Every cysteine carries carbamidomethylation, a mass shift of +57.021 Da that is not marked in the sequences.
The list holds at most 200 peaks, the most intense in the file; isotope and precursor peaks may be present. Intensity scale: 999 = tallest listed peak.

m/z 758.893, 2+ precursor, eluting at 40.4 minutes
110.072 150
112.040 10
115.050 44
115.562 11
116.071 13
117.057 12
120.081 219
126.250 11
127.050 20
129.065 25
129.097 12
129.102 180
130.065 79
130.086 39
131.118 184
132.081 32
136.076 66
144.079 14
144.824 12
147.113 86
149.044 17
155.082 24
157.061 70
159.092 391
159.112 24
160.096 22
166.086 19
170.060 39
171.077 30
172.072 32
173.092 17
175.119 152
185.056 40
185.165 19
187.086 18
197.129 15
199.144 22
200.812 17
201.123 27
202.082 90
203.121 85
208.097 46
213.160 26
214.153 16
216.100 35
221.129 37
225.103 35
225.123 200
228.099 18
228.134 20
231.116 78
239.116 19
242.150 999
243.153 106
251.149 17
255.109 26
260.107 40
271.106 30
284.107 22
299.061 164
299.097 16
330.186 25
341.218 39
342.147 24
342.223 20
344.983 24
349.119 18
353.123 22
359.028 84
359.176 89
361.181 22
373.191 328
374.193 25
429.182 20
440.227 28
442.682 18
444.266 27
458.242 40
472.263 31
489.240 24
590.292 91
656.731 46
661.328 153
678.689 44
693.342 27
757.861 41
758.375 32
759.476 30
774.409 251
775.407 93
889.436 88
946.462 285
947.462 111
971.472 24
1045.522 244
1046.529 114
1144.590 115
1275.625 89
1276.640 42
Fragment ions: 242.150: b2, 373.191: b3, 946.462: y9, 774.409: y7, 1045.522: y10, 225.123: b2-NH3, 661.328: y6, 175.119: y1, 1144.590: y11, 1046.529: y10 M+1, 947.462: y9 M+1, 243.153: b2 M+1, 775.407: y7 M+1, 590.292: y5, 359.176: int. QMV, 1275.625: y12, 889.436: y8, 203.121: int. MV-CO, 231.116: int. MV, 1276.640: y12 M+1, 458.242: int. QMVV, 260.107: int. QM, 472.263: b4, 444.266: a4, 693.342: y13-H2O++, 374.193: b3 M+1, 330.186: int. MVV, 155.082: int. AT-H2O, 489.240: y4, 199.144: int. VV, 361.181: y3, 173.092: int. AT, 214.153: a2
First choice: IQMVVGDIATQGER (confidence 99%)
PTMs: none | Elemental formula: C63H109N19O22S | Backbone bonds with an ion: 11 of 13 | Taxon: Arabidopsis thaliana | Precursor neutral mass: 1515.771 Da

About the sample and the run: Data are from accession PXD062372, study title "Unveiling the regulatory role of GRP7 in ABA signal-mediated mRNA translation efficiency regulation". Sample species: Arabidopsis thaliana. Digest: trypsin. Fragmentation was done with HCD.